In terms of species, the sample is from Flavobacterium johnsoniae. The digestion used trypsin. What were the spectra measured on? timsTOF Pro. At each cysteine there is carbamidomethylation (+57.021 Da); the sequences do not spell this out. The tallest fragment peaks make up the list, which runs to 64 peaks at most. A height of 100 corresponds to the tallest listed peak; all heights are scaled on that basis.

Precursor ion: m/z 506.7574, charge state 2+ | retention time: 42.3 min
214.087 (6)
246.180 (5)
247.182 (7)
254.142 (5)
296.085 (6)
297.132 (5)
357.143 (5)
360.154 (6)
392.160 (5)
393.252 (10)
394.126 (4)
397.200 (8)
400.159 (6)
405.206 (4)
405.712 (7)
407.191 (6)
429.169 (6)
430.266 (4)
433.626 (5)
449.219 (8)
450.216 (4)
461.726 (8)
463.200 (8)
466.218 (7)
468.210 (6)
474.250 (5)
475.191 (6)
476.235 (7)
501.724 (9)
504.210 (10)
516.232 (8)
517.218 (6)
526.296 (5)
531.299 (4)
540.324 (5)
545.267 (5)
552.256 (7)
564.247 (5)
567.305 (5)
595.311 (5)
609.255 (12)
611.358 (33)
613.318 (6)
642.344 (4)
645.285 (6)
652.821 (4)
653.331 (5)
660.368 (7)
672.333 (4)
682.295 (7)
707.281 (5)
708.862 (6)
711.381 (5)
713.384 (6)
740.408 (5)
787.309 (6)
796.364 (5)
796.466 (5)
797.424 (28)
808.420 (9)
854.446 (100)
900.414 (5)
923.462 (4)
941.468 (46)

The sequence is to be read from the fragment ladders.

The precursor sits at m/z 506.7574 with charge 2+, so the neutral mass is 1011.500 Da.

For the y series, read from the C-terminus and start from water plus a proton (19.018):
y2 246.180: +227.162 = a gap that could be K + V
y3 393.252: +147.072 = F
y4 540.324: +147.072 = F
y5 611.358: +71.034 = A
y6 740.408: +129.050 = E
y7 797.424: +57.016 = G
y8 854.446: +57.022 = G
y9 941.468: +87.022 = S
From the last y ion to the intact peptide (MH+): 71.04 = A

The steps fix ASGGEAFF(227.162 Da), where a mass stands for residues that they leave open.

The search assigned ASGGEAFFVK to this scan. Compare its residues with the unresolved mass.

The gap of 227.162 is VK, calculated 227.163.
Peptide mass: 1011.503 Da (calculated).

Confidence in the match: 99%
Fragment annotation: [(246.180, "y2"), (393.252, "y3"), (540.324, "y4"), (611.358, "y5"), (740.408, "y6"), (797.424, "y7"), (854.446, "y8"), (923.462, "y9-H2O"), (941.468, "y9")]